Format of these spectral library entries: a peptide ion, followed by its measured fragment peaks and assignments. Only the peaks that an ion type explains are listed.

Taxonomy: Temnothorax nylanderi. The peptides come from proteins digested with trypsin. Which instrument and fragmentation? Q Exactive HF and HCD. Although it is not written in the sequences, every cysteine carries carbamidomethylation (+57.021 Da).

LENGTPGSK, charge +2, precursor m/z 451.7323
102.055:12 "immonium E"
129.103:6 "y1-H2O"
147.113:4 "y1"
172.072:4 "int(NG)"
215.139:66 "a2"
234.146:8 "y2"
242.113:7 "int(PGS)"
243.134:24 "b2"
273.121:4 "int(NGT)"
291.167:6 "y3"
370.209:7 "y4-H2O"
388.220:100 "y4"
471.262:2 "y5-H2O"
489.270:3 "y5"
528.280:5 "y6-H2O"
546.288:13 "y6"
642.317:6 "y7-H2O"
643.305:11 "y7-NH3"
660.333:45 "y7"
771.369:9 "y8-H2O"
789.374:20 "y8"
Reliability: confident, 99%

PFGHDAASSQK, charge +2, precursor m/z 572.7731
129.103:100 "y1-H2O"
130.087:42 "y1-NH3"
147.113:42 "y1"
195.088:21 "int(GH)"
217.134:74 "a2"
245.129:21 "b2"
257.161:12 "y2-H2O"
258.147:20 "y2-NH3"
275.175:12 "y2"
302.150:15 "b3"
411.214:15 "a4"
422.203:22 "y8++"
439.203:12 "b4"
449.237:12 "y4"
450.717:25 "y9++"
524.250:39 "y10++"
591.308:15 "y6"
625.273:13 "b6"
696.321:20 "b7"
706.339:29 "y7"
843.390:21 "y8"
900.422:74 "y9"
Reliability: confident, 99%